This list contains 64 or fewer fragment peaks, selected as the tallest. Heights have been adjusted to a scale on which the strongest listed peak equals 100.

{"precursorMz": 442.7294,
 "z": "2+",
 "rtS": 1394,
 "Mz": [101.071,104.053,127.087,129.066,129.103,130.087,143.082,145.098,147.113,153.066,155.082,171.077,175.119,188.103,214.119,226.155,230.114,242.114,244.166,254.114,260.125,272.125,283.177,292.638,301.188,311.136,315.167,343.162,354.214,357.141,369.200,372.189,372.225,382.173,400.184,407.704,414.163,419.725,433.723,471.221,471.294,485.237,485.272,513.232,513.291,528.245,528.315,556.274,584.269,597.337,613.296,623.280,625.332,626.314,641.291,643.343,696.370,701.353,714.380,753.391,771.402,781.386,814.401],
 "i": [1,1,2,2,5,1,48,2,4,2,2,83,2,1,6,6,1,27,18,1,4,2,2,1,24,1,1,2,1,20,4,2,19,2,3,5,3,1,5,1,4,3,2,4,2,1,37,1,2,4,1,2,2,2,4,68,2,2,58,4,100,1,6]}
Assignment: VYYSAGPK (prob. 0.65)
Identified fragments: [(129.103, "y_1-H2O"), (130.087, "y_1-NH3"), (147.113, "y_1"), (226.155, "y_2-H2O"), (244.166, "y_2"), (283.177, "y_3-H2O"), (301.188, "y_3"), (354.214, "y_4-H2O"), (372.225, "y_4"), (433.723, "precursor-H2O^2"), (485.237, "a_4"), (513.232, "b_4"), (556.274, "a_5"), (584.269, "b_5"), (613.296, "a_6"), (623.280, "b_6-H2O"), (641.291, "b_6")]

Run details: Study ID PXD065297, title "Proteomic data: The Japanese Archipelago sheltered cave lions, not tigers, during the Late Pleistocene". Sample conditions: organism: Panthera leo; material: bone; setting: modern museum specimen; extract: ammonium bicarbonate extraction, trypsin digestion. Digestion enzyme: trypsin. Which instrument and fragmentation? Orbitrap Exploris 480 and HCD.